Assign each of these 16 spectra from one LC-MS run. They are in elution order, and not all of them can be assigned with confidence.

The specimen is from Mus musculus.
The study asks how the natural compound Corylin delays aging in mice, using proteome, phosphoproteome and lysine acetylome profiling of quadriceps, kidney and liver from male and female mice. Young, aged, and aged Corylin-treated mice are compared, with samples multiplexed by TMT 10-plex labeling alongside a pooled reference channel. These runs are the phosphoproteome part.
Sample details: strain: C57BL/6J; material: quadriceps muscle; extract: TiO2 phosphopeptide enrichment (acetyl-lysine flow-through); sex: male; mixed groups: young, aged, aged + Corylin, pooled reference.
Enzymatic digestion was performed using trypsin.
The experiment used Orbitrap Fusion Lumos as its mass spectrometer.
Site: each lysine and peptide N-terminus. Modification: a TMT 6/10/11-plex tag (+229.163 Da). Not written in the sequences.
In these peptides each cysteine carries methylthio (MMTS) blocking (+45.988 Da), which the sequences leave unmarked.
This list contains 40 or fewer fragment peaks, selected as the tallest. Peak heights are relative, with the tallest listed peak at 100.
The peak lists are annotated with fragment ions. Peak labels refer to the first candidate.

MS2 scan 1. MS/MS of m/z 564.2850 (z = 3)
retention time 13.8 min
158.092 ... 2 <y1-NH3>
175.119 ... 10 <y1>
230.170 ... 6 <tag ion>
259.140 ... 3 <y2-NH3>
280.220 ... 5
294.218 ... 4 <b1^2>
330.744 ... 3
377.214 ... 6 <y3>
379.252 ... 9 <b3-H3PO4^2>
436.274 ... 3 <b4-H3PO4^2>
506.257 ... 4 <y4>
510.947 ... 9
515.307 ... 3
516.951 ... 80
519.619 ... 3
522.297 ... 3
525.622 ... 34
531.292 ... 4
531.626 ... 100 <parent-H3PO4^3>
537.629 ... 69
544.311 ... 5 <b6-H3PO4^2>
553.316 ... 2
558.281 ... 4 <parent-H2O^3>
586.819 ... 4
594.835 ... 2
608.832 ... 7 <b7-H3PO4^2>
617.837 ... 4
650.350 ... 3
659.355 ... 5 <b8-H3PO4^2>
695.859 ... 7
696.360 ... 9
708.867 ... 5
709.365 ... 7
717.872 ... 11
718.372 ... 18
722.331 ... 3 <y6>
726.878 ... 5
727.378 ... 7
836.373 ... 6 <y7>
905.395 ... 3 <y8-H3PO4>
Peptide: KTS(ph)NSEETTR
Match confidence: very likely
Other possibilities: KT(ph)SNSEETTR - long shot
These differ only in where the modification sits.
Elemental formula: C60[13C]8H118N17[15N]2O28P
Theoretical neutral mass: 1689.8340 Da
Precursor error: -0.5 ppm
Protein match: V-set and immunoglobulin domain containing 4 (Vsig4, F6TUL9)
Location: 230-239
Precursor neutral mass: 1689.833 Da

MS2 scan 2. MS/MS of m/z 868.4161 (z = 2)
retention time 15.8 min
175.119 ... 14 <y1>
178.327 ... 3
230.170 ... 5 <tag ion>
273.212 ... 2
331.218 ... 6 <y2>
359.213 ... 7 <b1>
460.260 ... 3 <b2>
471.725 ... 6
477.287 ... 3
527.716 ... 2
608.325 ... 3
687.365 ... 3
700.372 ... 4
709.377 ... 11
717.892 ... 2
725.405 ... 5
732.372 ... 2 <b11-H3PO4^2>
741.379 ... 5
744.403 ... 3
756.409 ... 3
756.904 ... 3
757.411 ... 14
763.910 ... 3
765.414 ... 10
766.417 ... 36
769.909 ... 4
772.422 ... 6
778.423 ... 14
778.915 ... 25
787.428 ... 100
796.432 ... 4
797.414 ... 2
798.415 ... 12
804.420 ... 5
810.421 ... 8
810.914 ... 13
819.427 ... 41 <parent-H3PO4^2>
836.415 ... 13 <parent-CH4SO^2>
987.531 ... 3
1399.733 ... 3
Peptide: ETTM(ox)TSS(ph)TQIRR
Match confidence: long shot
Other possibilities: ETTM(ox)TS(ph)STQIRR - long shot; ETTM(ox)TSST(ph)QIRR - long shot; ETT(ph)M(ox)TSSTQIRR - long shot
These differ only in where the modification sits.
Precursor neutral mass: 1734.818 Da

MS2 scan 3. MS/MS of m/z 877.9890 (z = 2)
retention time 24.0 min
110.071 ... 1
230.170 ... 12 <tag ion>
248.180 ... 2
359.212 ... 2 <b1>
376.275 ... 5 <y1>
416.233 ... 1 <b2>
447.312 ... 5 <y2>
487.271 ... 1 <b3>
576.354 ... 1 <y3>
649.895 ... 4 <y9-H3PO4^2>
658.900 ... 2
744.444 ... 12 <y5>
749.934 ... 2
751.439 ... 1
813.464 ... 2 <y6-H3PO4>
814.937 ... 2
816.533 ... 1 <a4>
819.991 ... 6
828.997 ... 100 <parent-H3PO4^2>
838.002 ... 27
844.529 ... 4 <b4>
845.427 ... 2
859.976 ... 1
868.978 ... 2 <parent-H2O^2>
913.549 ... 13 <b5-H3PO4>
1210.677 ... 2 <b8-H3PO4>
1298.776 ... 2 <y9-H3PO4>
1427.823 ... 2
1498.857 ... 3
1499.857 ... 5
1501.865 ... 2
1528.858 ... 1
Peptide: EGAKS(ph)PAEAK
Match confidence: near certain
Elemental formula: C65[13C]12H131N15[15N]3O25P
Theoretical neutral mass: 1753.9584 Da
Precursor error: +2.9 ppm
Protein match: Neurofilament heavy polypeptide (Nefh, P19246)
Location: 779-788
Precursor neutral mass: 1753.963 Da

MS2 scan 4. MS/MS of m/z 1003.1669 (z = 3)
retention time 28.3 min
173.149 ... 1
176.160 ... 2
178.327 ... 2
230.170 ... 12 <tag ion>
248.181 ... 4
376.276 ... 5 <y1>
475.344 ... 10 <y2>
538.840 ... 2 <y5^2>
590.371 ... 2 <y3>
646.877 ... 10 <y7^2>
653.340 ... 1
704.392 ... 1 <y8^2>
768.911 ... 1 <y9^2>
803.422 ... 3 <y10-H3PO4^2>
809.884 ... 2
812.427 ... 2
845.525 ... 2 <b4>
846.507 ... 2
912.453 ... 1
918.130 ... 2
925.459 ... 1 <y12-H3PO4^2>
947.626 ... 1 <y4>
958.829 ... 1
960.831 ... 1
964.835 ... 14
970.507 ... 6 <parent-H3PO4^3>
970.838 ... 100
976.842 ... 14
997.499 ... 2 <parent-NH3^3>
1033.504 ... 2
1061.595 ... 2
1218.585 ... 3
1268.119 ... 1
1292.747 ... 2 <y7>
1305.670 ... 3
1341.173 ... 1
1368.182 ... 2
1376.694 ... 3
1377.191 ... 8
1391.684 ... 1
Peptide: SGKNSQEDS(ph)EDSEEKDVK
Match confidence: likely
Other possibilities: SGKNS(ph)QEDSEDSEEKDVK - long shot
These differ only in where the modification sits.
Protein match: Nuclear ubiquitous casein and cyclin-dependent kinase substrate 1 (Nucks1, Q80XU3)
Location: 50-67
Precursor neutral mass: 3006.479 Da

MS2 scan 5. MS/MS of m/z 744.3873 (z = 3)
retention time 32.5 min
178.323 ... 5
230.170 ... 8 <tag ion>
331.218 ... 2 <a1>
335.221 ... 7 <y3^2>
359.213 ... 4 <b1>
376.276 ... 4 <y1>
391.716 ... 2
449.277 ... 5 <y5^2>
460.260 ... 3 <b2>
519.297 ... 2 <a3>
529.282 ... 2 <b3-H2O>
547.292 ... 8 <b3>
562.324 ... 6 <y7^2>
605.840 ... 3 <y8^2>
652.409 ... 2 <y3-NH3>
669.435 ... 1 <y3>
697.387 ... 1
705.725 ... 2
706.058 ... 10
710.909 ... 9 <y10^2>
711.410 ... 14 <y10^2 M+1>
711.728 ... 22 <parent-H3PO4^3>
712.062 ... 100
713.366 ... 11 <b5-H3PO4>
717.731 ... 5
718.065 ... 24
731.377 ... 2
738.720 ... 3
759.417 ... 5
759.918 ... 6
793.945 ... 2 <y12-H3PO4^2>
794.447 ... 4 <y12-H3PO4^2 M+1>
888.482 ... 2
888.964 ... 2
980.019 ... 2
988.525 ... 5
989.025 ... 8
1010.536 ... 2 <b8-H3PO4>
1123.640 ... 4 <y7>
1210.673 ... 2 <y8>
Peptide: ETSPS(ph)PLSPEVEHRK
Match confidence: near certain
Elemental formula: C88[13C]8H158N23[15N]2O33P
Theoretical neutral mass: 2230.1401 Da
Precursor error: +0.0 ppm
Protein match: Cardiomyopathy-associated protein 5 (Cmya5, Q70KF4)
Location: 765-779
Precursor neutral mass: 2230.140 Da

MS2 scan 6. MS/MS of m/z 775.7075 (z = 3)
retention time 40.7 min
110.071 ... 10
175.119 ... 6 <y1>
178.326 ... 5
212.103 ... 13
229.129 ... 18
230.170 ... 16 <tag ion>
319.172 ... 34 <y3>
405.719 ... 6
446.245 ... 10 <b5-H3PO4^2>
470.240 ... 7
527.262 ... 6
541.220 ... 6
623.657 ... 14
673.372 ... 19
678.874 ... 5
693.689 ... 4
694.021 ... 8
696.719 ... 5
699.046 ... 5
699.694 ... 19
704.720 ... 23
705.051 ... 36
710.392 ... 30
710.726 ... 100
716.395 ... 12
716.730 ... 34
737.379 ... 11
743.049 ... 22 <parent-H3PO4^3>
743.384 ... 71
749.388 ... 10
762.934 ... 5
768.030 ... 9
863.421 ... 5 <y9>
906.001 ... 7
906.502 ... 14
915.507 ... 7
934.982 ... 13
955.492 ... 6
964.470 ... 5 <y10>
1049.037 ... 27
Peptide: LS(ph)RS(ph)RTASLTSAASIDGSR
Match confidence: toss-up
Other possibilities: LSRS(ph)RTAS(ph)LTSAASIDGSR - long shot; LS(ph)RSRTAS(ph)LTSAASIDGSR - long shot; LSRSRT(ph)AS(ph)LTSAASIDGSR - long shot
These differ only in where the modification sits.
Precursor neutral mass: 2324.101 Da

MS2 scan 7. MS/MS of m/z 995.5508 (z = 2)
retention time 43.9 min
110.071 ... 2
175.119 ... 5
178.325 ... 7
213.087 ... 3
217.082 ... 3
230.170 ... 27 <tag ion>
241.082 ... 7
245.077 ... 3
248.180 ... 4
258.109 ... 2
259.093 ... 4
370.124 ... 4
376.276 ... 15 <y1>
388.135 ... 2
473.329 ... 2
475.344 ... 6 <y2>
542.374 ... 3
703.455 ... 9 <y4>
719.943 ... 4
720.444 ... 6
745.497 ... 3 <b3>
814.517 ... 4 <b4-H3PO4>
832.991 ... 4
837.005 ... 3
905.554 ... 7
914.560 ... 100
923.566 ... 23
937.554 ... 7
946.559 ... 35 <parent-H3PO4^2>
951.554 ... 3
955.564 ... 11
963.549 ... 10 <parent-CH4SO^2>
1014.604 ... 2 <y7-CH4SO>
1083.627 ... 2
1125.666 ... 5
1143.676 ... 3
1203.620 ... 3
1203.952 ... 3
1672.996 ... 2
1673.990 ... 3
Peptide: GTKS(ph)LM(ox)DEVVK
Match confidence: near certain
Elemental formula: C75[13C]12H152N16[15N]3O28PS
Theoretical neutral mass: 1989.0826 Da
Precursor error: +2.2 ppm
Protein match: Phosphoglycerate kinase 1 (Pgk1, P09411)
Location: 351-361
Precursor neutral mass: 1989.087 Da

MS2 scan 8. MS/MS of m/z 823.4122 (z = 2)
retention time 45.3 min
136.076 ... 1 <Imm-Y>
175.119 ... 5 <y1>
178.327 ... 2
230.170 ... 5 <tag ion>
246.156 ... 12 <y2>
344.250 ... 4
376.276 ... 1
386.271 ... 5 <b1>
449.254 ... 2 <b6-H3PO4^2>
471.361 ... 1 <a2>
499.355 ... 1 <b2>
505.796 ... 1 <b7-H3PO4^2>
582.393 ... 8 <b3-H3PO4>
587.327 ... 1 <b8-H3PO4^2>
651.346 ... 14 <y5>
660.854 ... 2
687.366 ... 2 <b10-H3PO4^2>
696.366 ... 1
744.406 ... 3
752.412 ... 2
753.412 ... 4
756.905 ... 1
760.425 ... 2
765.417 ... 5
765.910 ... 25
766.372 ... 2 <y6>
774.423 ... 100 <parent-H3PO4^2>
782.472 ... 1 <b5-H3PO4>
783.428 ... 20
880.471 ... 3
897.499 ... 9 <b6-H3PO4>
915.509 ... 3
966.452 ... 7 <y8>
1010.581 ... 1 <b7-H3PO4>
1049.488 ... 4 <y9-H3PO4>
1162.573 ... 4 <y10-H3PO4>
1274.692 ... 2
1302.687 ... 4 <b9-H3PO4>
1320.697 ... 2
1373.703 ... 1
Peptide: RLT(ph)AEDLYEAR
Match confidence: near certain
Elemental formula: C65[13C]4H114N18[15N]O25P
Theoretical neutral mass: 1644.8075 Da
Precursor error: +1.4 ppm
Protein match: Plectin (Plec, Q9QXS1)
Location: 3790-3800
Precursor neutral mass: 1644.810 Da

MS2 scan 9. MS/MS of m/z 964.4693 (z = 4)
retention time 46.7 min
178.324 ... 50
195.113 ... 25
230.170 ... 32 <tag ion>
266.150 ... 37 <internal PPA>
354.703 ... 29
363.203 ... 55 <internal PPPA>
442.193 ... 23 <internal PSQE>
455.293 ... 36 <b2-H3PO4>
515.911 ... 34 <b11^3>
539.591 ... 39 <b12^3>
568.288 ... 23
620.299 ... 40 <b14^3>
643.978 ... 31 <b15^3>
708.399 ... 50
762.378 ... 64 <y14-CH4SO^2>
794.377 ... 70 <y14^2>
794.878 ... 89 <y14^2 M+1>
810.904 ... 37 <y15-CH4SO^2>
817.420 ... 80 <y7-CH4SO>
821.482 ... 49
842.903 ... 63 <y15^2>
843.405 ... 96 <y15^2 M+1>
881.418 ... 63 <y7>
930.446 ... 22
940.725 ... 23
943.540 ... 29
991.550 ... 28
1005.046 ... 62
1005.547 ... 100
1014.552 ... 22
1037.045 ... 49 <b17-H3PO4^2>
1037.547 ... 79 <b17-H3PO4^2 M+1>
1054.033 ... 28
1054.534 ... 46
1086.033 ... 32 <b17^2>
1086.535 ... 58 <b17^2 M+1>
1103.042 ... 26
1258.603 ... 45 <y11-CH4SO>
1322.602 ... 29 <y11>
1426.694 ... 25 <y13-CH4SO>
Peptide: RS(ph)PARPASEHM(ox)AIEALQPPPAPSQEPEVAM(ox)YR
Match confidence: likely
Other possibilities: RSPARPAS(ph)EHM(ox)AIEALQPPPAPSQEPEVAM(ox)YR - long shot
These differ only in where the modification sits.
Protein match: Junctophilin-2 (Jph2, Q9ET78)
Location: 526-557
Precursor neutral mass: 3853.848 Da

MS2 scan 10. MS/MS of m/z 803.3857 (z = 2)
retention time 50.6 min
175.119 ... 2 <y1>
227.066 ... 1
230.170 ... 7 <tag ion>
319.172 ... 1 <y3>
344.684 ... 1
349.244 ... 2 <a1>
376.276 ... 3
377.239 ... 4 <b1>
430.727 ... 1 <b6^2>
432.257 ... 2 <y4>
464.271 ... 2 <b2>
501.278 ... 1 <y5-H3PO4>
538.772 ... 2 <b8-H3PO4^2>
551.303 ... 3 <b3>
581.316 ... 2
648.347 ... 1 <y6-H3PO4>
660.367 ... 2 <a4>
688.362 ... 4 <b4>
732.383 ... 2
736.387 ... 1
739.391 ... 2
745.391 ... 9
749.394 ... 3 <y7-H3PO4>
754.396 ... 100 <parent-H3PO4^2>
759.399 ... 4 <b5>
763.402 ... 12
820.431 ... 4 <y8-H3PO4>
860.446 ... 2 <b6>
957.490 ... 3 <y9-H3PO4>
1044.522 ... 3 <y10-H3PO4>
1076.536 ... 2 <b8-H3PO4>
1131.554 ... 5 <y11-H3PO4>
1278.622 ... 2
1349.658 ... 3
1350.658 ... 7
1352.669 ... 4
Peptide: FSSHATFS(ph)LSGR
Match confidence: near certain
Elemental formula: C65[13C]4H106N18[15N]O23P
Theoretical neutral mass: 1604.7551 Da
Precursor error: +1.1 ppm
Protein match: Smoothelin-like protein 2 (Smtnl2, Q8CI12)
Location: 117-128
Precursor neutral mass: 1604.757 Da

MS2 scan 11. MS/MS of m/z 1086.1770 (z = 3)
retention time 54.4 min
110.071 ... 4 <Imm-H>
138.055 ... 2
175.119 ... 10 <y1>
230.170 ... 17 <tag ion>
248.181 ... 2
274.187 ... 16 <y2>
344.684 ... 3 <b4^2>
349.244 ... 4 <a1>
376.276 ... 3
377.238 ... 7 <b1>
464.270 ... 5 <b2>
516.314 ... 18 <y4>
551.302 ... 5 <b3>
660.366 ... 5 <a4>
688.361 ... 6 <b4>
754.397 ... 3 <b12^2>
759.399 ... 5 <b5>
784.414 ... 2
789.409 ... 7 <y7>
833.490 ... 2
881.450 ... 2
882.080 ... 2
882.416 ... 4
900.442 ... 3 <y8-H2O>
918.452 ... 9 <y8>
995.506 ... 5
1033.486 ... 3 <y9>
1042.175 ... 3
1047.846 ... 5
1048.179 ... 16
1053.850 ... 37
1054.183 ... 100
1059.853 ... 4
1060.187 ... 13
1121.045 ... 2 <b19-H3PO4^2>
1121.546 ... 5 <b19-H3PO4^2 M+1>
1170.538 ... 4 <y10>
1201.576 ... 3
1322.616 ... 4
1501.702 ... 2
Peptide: FSSHATFSLSGRS(ph)PSVEHDEASDLEVR
Match confidence: likely
Other possibilities: FSSHATFSLSGRSPS(ph)VEHDEASDLEVR - long shot
These differ only in where the modification sits.
Protein match: Smoothelin-like protein 2 (Smtnl2, Q8CI12)
Location: 117-143
Precursor neutral mass: 3255.509 Da

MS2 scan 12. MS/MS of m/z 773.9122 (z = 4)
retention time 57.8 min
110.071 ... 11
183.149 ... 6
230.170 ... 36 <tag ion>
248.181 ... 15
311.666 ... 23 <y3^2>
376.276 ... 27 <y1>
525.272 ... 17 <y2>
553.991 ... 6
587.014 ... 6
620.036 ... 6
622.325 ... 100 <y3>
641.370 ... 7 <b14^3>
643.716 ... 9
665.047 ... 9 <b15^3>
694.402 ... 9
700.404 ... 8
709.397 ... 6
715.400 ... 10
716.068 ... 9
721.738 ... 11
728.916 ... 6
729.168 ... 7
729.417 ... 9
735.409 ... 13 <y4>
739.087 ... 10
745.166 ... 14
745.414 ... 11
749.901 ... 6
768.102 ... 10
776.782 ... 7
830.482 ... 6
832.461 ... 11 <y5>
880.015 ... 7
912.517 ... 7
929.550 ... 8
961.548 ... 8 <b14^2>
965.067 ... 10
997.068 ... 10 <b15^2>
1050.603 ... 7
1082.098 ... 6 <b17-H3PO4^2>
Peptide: M(ox)ERPGPGIKPGEVVATS(ph)PLPCK
Match confidence: likely
Other possibilities: M(ox)ERPGPGIKPGEVVAT(ph)SPLPCK - long shot
These differ only in where the modification sits.
Protein match: Inositol-3-phosphate synthase 1 (Isyna1, Q9JHU9)
Location: 508-529
Precursor neutral mass: 3091.620 Da

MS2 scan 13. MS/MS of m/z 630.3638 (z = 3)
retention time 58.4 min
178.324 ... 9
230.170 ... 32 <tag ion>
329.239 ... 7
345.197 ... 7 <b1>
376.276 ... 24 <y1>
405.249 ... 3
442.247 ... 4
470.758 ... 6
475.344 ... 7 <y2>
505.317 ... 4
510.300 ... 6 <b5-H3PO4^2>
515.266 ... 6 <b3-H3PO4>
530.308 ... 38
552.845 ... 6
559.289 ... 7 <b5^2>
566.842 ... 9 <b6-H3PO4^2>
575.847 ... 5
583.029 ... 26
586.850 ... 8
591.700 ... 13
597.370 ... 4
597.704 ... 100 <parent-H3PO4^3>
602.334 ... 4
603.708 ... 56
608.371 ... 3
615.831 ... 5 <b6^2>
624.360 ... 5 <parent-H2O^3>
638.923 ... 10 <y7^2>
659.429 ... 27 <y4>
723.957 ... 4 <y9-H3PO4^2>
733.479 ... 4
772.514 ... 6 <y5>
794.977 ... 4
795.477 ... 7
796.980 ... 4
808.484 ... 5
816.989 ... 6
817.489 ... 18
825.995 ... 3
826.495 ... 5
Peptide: DTS(ph)FKLPSVK
Match confidence: likely
Other possibilities: DT(ph)SFKLPSVK - long shot
These differ only in where the modification sits.
Protein match: AHNAK nucleoprotein 2 (Ahnak2, A0A7N9VR94)
Location: 2690-2699
Precursor neutral mass: 1888.070 Da

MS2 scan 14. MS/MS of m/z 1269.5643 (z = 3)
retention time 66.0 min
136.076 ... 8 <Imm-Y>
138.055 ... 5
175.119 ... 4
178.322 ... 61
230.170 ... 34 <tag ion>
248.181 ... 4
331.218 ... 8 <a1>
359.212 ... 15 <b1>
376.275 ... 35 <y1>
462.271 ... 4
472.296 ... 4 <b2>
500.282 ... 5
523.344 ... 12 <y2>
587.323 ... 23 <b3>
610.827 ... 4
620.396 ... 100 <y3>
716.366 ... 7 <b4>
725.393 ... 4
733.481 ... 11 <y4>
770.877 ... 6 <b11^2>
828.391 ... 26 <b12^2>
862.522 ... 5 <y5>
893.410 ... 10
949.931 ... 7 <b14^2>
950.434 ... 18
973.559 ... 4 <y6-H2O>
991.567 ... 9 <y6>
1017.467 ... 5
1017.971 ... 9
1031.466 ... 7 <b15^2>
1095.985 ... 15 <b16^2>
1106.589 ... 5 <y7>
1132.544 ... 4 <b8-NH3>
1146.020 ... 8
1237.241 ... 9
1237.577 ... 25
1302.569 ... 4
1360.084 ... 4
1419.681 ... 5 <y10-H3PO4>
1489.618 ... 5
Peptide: ELDEGRYGVYEDENYEVES(ph)DDEEIPFK
Match confidence: near certain
Elemental formula: C158[13C]8H243N34[15N]2O64P
Theoretical neutral mass: 3805.6814 Da
Precursor error: -2.7 ppm
Protein match: RING finger protein 113A (Rnf113a2, Q9D7A3)
Location: 235-261
Precursor neutral mass: 3805.671 Da

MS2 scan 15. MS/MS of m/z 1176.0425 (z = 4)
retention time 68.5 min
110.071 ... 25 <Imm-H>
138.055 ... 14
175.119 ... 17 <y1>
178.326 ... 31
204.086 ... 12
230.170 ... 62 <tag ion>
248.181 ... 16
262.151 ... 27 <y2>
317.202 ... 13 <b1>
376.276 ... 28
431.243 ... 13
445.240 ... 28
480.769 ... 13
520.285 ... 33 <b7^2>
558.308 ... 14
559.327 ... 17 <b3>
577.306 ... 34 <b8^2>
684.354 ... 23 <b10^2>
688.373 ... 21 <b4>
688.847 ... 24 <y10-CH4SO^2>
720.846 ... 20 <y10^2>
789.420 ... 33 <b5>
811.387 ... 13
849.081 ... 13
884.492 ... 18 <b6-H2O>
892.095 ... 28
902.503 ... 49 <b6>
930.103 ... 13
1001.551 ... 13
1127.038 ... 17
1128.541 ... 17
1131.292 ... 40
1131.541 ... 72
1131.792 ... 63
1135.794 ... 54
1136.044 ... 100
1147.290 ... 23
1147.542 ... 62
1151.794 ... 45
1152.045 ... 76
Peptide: SLEETLHNVDLSS(ph)DDELPRDEEALEDSAEEKM(ox)EESR
Match confidence: toss-up
Other possibilities: SLEETLHNVDLS(ph)SDDELPRDEEALEDSAEEKM(ox)EESR - long shot; SLEETLHNVDLSSDDELPRDEEALEDS(ph)AEEKM(ox)EESR - long shot
These differ only in where the modification sits.
Protein match: Caveolae-associated protein 2 (Cavin2, Q63918)
Location: 192-227
Precursor neutral mass: 4700.141 Da

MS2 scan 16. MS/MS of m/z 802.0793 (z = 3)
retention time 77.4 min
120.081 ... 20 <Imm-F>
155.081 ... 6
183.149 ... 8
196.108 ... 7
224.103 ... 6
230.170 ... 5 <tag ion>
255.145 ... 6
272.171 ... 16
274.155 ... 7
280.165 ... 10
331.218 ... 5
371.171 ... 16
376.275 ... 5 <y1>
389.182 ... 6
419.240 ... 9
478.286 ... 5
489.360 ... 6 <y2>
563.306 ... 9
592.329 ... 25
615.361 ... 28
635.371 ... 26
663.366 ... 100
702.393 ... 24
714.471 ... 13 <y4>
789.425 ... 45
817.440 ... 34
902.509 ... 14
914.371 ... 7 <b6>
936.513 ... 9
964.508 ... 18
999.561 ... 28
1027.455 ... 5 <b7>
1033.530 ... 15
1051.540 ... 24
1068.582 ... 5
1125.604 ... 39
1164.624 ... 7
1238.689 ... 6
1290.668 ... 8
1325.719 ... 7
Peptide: CS(ph)PTVALVEFSSNPQLK
Match confidence: likely
Other possibilities: CSPT(ph)VALVEFSSNPQLK - long shot
These differ only in where the modification sits.
Protein match: LIM and calponin homology domains-containing protein 1 (Limch1, Q3UH68)
Location: 671-687
Precursor neutral mass: 2403.216 Da